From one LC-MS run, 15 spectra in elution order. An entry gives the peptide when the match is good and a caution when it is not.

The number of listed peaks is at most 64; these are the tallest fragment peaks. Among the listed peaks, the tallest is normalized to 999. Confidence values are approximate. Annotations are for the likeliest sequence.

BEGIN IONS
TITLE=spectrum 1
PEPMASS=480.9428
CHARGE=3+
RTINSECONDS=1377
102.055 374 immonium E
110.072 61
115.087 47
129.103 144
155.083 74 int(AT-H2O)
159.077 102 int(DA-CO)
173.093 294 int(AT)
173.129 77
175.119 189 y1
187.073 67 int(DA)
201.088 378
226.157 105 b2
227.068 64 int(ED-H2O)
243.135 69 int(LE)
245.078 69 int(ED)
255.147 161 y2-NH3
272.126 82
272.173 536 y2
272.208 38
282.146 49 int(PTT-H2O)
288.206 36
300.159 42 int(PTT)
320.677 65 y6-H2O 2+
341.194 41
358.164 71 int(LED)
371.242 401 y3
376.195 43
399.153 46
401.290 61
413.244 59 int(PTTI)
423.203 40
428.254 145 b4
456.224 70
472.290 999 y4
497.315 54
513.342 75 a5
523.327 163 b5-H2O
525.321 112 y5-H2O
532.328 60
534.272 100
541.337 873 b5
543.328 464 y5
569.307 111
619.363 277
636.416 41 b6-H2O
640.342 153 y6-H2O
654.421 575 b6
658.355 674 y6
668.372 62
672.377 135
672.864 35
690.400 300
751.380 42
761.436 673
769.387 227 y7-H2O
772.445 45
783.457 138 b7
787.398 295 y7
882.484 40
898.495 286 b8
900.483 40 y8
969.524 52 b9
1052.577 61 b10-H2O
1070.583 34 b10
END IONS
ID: KPTTILEDATVPR - very strong
Formula: C63H109N17O21
Theoretical neutral mass: 1439.7984 Da
Residues the ladder does not order: K1-P2

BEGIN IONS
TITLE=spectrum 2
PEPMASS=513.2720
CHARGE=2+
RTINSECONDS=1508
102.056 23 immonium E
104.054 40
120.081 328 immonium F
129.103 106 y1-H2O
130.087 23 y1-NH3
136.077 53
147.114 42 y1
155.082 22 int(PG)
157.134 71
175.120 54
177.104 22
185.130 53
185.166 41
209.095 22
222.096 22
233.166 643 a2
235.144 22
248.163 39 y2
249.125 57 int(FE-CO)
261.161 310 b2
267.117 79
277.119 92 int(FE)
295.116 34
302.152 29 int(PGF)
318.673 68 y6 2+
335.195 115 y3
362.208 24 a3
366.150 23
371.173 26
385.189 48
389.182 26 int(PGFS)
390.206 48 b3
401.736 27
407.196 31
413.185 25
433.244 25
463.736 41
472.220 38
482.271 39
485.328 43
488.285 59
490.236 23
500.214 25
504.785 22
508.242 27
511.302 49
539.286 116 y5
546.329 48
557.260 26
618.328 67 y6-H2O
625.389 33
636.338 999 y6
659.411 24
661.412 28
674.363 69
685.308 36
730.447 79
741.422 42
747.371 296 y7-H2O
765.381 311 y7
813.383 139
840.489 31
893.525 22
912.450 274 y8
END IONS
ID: IFEPGFSTK - very strong
Formula: C49H72N10O14
Theoretical neutral mass: 1024.5229 Da
Residues the ladder does not order: G5-F6
Apparently also in the isolation window: MYAIIATGGK (2+, m/z 512.78): b2 (295.116) | b3 (366.150) | y5 (433.244) | y6 (546.329) | y7 (659.411) | y8 (730.447)

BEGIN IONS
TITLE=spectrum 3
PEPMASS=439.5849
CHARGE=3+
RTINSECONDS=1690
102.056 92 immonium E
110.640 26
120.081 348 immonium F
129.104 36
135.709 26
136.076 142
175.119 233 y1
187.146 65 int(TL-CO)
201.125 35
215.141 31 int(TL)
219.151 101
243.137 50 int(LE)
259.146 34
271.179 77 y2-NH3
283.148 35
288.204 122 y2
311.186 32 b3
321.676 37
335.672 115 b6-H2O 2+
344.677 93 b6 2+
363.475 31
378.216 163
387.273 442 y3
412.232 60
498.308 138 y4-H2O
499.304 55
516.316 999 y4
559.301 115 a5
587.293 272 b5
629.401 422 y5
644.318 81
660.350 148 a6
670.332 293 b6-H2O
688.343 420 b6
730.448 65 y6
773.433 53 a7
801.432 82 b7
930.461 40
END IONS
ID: RPGEFTLEVIR - very strong
Formula: C59H97N17O17
Theoretical neutral mass: 1315.7248 Da
Residues the ladder does not order: R1-G3, E4-F5

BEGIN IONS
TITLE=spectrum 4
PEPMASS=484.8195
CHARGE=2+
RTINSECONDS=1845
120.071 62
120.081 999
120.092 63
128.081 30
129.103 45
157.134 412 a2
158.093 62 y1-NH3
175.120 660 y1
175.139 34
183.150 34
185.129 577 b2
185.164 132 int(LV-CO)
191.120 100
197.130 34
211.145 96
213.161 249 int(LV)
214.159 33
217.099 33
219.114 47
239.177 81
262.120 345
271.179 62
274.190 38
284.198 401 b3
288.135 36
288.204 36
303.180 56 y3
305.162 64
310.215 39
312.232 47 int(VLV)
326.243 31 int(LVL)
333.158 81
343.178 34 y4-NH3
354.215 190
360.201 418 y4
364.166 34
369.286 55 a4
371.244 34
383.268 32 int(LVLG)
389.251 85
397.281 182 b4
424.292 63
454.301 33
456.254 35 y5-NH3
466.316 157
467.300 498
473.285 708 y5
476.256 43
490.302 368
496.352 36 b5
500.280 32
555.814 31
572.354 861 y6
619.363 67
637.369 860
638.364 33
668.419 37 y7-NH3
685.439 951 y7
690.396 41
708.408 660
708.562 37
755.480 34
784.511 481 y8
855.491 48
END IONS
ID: ALVLVLGGAR - very strong
Formula: C44H81N13O11
Theoretical neutral mass: 967.6179 Da
Residues the ladder does not order: A1-L2, G8-A9

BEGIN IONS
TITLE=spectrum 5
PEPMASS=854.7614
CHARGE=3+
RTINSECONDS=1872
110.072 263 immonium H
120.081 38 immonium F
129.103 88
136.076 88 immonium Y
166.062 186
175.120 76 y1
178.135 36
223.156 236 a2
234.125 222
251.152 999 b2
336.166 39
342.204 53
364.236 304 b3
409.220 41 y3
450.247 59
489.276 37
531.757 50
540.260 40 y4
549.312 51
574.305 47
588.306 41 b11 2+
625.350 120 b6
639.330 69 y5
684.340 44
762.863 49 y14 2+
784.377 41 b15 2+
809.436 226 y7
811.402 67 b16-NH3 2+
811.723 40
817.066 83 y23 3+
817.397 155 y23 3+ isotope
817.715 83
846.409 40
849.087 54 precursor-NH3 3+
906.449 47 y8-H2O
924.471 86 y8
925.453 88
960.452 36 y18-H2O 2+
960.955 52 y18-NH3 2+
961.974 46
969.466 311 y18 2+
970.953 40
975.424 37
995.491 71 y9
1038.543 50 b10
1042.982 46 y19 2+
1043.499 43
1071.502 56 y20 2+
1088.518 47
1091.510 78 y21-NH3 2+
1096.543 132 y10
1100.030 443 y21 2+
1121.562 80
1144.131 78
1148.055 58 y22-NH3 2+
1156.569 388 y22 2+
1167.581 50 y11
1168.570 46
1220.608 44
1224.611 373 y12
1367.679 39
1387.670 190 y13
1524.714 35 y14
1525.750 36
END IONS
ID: LHIGGFPTTNHYGATADGIVMAYR - very strong
Formula: C115H172N32O33S
Theoretical neutral mass: 2561.2485 Da
Residues the ladder does not order: P7-N10, G18-I19, A22-Y23

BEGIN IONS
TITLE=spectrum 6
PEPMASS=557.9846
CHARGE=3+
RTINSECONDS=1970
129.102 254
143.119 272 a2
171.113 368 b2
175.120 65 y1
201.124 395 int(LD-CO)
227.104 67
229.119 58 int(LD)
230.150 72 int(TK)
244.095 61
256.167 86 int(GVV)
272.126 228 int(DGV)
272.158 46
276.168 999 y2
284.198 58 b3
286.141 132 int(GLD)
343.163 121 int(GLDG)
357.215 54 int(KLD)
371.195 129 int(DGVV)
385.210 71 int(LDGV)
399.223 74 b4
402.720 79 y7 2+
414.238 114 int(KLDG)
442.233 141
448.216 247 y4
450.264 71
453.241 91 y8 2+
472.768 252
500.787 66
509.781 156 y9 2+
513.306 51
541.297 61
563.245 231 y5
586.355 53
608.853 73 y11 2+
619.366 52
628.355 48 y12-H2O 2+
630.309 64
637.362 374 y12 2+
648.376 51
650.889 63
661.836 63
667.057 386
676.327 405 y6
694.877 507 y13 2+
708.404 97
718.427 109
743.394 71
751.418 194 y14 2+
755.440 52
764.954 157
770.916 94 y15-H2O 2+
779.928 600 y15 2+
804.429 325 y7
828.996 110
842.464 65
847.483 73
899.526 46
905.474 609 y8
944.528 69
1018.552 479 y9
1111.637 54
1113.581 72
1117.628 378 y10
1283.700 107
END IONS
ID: LGLDGVVLTKLDGDTR - very strong
Formula: C72H126N20O25
Theoretical neutral mass: 1670.9203 Da
Residues the ladder does not order: G13-D14

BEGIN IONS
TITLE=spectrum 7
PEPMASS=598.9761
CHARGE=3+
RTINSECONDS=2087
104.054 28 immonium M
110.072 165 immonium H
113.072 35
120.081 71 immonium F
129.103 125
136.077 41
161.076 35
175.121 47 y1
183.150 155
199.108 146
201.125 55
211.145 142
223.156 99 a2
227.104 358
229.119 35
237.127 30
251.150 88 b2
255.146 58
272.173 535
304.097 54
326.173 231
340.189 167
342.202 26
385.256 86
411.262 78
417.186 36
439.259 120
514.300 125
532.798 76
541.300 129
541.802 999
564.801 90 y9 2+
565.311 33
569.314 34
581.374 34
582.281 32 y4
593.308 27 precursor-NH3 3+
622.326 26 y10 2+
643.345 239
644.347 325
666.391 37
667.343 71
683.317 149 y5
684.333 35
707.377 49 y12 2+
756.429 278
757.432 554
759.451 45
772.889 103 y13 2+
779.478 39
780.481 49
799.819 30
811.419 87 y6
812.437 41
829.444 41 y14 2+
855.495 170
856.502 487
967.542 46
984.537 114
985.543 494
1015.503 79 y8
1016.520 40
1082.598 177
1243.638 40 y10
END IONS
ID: HLMGIDLGFKTEMFR - strong
Formula: C81H127N21O21S2
Theoretical neutral mass: 1793.8957 Da
Residues the ladder does not order: G4-I5, G8-F9, E12-F14
Apparently also in the isolation window: LPEVLEELPR (2+, m/z 597.84): b2 (211.145) | y2 (272.173) | b3 (340.189) | y3 (385.256) | b4 (439.259) | y4 (514.300) | y5 (643.345) | y6 (756.429) | y7 (855.495) | y8 (984.537)

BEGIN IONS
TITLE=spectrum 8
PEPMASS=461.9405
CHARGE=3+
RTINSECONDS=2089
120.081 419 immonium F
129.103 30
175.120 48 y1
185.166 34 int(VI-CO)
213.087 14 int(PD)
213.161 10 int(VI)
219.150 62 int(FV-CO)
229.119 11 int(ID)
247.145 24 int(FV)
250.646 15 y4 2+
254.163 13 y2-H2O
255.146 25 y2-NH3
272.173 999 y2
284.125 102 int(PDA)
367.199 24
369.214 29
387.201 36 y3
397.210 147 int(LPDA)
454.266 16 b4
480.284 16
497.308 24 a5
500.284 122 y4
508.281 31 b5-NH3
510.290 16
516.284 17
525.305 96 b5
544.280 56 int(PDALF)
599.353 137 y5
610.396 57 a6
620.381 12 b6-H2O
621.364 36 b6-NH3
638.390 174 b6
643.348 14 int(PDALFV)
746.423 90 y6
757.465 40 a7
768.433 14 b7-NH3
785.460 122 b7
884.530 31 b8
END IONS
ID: KLPDALFVIDPR - very strong
Formula: C65H106N16O17
Theoretical neutral mass: 1382.7922 Da
Residues the ladder does not order: K1-D4

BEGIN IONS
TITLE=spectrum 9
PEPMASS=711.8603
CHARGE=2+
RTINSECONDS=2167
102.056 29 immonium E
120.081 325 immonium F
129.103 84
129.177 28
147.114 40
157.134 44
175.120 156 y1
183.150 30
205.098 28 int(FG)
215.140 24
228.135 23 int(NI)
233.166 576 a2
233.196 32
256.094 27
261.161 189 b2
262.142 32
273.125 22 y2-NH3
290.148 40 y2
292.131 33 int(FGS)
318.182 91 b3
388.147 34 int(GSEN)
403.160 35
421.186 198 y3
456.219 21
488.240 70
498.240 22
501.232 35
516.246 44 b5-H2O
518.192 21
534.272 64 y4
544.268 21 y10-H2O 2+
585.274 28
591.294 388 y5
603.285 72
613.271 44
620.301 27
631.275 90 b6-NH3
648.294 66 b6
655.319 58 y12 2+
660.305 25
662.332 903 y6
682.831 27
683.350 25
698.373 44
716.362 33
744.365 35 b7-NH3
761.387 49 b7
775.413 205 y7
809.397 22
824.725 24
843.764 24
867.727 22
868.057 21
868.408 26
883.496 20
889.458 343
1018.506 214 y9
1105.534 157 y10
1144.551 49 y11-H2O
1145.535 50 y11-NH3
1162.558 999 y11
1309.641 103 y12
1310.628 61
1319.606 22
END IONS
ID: LFGSENIAGLMDR - weak; alternatively LFGSENIAGIMDR - weak
The sequence fits with Ile and with Leu.

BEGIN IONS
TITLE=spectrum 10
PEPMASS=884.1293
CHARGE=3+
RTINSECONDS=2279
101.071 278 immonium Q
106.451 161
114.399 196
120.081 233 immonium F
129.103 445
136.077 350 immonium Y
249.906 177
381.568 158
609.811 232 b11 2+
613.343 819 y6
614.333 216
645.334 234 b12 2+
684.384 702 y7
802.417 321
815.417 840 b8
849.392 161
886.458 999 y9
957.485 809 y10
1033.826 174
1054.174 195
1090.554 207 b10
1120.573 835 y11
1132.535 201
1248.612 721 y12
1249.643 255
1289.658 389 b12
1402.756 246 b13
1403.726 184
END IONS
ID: LKSNLDSGQFQAIQYAAMAGLNGPR - strong
Formula: C115H184N34O36S
Theoretical neutral mass: 2649.3333 Da
Residues the ladder does not order: L1-G8, Q9-F10, A17-M18, G20-R25

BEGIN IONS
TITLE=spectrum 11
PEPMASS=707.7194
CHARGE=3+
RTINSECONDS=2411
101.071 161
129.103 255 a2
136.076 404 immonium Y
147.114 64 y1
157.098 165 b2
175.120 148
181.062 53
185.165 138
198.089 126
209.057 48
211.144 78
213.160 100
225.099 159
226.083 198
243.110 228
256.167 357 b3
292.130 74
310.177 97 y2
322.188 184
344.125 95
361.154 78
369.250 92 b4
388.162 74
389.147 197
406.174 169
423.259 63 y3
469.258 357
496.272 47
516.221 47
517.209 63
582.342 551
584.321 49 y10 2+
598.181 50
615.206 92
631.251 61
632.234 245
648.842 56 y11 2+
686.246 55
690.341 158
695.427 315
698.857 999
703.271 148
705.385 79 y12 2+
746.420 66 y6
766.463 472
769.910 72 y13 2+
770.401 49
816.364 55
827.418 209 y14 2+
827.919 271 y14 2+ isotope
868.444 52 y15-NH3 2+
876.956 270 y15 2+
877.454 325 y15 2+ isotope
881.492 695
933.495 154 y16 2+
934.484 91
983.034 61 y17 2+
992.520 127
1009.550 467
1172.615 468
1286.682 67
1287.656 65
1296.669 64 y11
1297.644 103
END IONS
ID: GVVLVDEIENGLHHSVLYK - very strong
Formula: C96H153N25O29
Theoretical neutral mass: 2120.1266 Da
Residues the ladder does not order: G1-V2, N10-H13, H14-V16
Apparently also in the isolation window: QNYQDAILFFR (2+, m/z 707.86): y1 (175.120) | b2 (243.110) | y2 (322.188) | b3 (406.174) | y3 (469.258) | y4 (582.342) | y5 (695.427) | y6 (766.463) | y7 (881.492) | y8 (1009.550) | y9 (1172.615)

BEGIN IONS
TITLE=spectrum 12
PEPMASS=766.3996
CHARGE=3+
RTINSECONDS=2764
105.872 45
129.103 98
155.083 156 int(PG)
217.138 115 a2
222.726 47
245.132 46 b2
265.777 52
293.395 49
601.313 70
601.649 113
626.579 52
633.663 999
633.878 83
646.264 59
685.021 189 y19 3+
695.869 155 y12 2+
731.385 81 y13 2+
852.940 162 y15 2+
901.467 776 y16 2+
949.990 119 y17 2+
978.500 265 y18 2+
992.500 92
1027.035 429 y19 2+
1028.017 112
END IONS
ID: MLPGPPGWAPWFSEISVGGRR - strong
Formula: C107H157N29O26S
Theoretical neutral mass: 2296.1575 Da
Residues the ladder does not order: M1-L2, G7-W8, P10-R21

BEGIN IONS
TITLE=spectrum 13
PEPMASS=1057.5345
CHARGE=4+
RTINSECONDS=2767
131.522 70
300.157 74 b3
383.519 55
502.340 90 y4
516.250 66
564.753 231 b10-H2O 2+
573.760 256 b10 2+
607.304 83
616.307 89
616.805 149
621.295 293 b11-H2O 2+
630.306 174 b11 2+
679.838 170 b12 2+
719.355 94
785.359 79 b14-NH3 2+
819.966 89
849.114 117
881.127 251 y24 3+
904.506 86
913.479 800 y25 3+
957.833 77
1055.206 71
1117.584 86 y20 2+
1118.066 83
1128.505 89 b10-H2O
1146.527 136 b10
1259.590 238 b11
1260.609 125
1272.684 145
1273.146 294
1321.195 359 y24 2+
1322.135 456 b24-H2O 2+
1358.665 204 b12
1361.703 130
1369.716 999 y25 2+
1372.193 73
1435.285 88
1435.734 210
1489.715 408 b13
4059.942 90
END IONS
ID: AEVDDREPFSIVMPPPNVTGQLHMGHALDNTLQDILTR - weak

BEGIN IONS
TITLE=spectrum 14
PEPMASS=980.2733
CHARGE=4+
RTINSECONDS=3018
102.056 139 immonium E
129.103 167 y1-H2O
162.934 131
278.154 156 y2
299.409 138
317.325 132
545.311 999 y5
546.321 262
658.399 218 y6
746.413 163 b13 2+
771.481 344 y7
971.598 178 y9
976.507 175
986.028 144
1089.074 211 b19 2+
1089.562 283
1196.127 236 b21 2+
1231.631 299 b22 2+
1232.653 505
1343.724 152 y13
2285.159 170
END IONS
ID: VTPEHPVLVDKYLQGEELEVDAIADGETVLIPGIMK - strong
Formula: C176H285N41O57S
Theoretical neutral mass: 3917.0384 Da
Residues the ladder does not order: V1-L13, Q14-E19, V20-D21, A24-E27, T28-V29, P32-I34, M35-K36

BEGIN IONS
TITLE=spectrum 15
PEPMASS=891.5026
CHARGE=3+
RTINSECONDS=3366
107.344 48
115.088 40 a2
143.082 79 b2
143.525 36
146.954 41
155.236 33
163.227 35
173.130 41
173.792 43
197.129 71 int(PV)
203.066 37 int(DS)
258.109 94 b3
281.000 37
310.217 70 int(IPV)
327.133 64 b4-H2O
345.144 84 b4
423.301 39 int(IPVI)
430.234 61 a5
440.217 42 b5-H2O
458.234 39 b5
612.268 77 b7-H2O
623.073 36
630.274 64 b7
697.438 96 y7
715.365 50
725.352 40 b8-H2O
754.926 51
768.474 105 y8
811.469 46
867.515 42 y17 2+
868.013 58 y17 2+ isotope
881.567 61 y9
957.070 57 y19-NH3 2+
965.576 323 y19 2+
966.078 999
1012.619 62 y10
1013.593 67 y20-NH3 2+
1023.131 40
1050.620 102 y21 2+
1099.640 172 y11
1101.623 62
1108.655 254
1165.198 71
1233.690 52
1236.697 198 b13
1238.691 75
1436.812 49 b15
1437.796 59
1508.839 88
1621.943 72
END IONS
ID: AADSLDGIPVIIASLHSMIAPAAAVIR - very strong
Formula: C119H202N32O35S
Theoretical neutral mass: 2671.4731 Da
Residues the ladder does not order: P9-V10, I11-A13, S14-L15, P21-R27

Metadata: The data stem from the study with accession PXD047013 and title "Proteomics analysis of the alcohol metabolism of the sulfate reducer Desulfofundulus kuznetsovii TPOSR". Taxonomy: Desulfofundulus sp. TPOSR. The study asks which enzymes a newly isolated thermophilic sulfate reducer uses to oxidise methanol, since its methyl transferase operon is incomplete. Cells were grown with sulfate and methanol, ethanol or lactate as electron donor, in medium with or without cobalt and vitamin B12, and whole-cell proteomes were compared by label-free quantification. Experimental condition: strain: TPOSR (DSM 110707); genome: GCF_011393055.1; material: cells; treatment: lactate (20 mM) as electron donor; time: mid-exponential phase. enzyme=trypsin. Measured on Orbitrap Exploris 480 (HCD).